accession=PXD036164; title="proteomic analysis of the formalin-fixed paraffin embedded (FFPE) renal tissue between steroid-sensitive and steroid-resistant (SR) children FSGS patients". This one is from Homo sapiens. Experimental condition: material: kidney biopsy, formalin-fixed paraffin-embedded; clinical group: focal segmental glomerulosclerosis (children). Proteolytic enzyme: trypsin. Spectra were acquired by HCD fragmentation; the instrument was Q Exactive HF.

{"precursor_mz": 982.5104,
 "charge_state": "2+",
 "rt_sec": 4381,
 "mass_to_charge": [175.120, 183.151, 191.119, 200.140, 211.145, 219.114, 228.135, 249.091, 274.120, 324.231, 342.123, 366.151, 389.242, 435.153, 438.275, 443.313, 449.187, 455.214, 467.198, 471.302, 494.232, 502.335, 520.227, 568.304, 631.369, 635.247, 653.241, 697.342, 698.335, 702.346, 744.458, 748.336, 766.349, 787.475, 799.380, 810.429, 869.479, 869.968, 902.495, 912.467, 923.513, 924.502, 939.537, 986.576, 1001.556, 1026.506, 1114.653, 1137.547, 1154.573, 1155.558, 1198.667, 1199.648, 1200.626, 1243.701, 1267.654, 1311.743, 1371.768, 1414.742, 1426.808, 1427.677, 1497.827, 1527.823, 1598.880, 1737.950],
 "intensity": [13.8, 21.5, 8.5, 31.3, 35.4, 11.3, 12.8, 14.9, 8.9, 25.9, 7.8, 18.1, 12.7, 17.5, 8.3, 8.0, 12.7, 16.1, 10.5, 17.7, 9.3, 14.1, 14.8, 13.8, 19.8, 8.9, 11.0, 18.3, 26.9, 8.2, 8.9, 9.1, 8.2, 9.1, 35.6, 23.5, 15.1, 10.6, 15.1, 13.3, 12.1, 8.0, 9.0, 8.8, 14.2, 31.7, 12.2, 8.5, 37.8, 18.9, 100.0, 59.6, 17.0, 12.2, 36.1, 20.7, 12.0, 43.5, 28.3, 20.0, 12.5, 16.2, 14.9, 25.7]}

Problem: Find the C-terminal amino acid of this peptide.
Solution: K, that is, lysine.

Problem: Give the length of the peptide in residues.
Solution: Number of residues: 17.

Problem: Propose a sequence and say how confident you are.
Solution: AFM[Oxidation]TADLPN[Deamidated]ELIELLEK
Match probability: 98%
Close rivals: -

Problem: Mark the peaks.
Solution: 389.242 [y3], 502.335 [y4], 631.369 [y5], 744.458 [y6], 986.576 [y8], 1198.667 [y10], 1311.743 [y11], 1497.827 [y13], 1598.880 [y14], 219.114 [b2], 366.151 [b3], 467.198 [b4], 766.349 [b7], 449.187 [b4-H2O], 520.227 [b5-H2O], 635.247 [b6-H2O], 702.346 [b7-CH4SO], 748.336 [b7-H2O], 191.119 [a2], 455.214 [int(LPN[Deamidated]E)], 568.304 [int(PN[Deamidated]ELI)], 697.342 [int(PN[Deamidated]ELIE)]

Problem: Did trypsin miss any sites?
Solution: It has none.